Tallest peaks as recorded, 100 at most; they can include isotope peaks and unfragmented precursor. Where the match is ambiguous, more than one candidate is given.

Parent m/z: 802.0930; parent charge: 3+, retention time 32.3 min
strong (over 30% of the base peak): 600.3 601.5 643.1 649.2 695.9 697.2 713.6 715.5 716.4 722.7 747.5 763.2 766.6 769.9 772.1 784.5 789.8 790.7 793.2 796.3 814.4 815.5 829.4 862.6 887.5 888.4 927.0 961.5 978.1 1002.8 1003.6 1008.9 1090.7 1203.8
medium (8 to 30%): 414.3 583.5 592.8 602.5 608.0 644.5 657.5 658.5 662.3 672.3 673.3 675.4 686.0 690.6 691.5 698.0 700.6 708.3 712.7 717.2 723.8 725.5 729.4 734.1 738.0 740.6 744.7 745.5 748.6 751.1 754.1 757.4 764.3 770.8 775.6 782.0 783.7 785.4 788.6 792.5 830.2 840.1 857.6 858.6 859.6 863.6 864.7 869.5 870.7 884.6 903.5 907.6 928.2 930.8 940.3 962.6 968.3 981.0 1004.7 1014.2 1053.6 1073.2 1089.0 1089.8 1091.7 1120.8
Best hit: QVANM(ox)TKPTTIIEVN(deam)GDTITIK
Certainty: medium, 80%
Other contenders: nothing close
Precursor neutral mass: 2403.257 Da
Peak annotations: 690.6 is y6 | 747.5 is y7 | 862.6 is y8 | 961.5 is y9 | 1090.7 is y10 | 1203.8 is y11 | 1053.6 is y19++ | 722.7 is b13++ | 772.1 is b14++ | 829.4 is b15++ | 1073.2 is b20++ | 796.3 is p-H2O+++ | 748.6 is y7 13C | 863.6 is y8 13C | 962.6 is y9 13C | 1091.7 is y10 13C

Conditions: Species of origin: Equus caballus. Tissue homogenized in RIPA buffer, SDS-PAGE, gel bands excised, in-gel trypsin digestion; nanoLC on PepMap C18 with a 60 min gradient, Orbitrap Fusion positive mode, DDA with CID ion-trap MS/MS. The protease here was trypsin. For these measurements the instrument was Orbitrap Fusion. MS2 resolution: low (0.5 m/z tolerance).